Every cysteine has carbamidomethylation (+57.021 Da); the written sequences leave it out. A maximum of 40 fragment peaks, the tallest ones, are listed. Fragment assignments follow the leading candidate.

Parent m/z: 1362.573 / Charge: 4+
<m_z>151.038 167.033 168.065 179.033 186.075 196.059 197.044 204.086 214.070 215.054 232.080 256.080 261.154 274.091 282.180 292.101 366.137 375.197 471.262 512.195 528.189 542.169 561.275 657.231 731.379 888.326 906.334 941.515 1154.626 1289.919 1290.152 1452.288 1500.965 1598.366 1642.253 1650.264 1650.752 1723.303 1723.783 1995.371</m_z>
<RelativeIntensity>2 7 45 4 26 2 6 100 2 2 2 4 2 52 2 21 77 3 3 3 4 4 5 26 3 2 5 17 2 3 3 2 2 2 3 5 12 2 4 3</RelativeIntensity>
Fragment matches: no assignments
Possible peptides: no reliable match
Measured neutral mass: 5446.263 Da

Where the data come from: Peptides were generated by digestion with trypsin. Fragmented using HCD.